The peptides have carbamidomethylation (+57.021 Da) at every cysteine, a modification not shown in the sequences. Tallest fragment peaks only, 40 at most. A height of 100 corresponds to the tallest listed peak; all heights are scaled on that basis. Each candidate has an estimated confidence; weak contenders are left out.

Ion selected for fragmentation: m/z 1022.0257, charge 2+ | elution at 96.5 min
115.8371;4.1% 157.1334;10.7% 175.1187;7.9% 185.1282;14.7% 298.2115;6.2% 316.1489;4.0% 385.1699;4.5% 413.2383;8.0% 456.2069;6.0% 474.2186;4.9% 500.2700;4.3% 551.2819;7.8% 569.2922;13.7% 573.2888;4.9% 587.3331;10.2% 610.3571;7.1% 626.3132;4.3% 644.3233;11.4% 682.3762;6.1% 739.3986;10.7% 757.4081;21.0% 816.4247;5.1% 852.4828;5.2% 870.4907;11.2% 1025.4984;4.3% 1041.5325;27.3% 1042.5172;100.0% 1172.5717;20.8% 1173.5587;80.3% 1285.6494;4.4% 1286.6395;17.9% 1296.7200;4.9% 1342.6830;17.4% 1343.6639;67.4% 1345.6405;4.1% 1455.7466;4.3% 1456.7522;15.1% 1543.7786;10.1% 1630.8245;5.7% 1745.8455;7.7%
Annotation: 157.1334 -> a2, 175.1187 -> y1, 185.1282 -> b2, 298.2115 -> b3, 316.1489 -> internal IDS, 413.2383 -> b4, 500.2700 -> b5, 569.2922 -> b6-H2O, 682.3762 -> b7-H2O, 739.3986 -> b8-H2O, 757.4081 -> b8, 816.4247 -> y7, 852.4828 -> b9-H2O, 870.4907 -> b9, 1025.4984 -> y9-NH3, 1042.5172 -> y9, 1173.5587 -> y10, 1286.6395 -> y11, 1343.6639 -> y12, 1456.7522 -> y13, 1543.7786 -> y14, 1630.8245 -> y15, 1745.8455 -> y16
Shortlist:
#1 AIIDSSLGIMPENN[Deamidated]GEIIR 80%
#2 AIIDSSLGIMPEN[Deamidated]NGEIIR 15%
The doubt is over which residue is modified.
Species: Bacteroides intestinalis

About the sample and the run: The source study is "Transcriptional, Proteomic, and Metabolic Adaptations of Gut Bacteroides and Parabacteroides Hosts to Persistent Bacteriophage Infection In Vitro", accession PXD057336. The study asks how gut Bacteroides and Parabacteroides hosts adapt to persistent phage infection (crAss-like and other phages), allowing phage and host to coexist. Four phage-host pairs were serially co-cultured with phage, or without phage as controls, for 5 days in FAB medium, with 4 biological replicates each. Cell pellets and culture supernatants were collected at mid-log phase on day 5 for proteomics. The digesting enzyme was trypsin. The peptide ions were fragmented by HCD; the mass spectrometer was Orbitrap Exploris 480.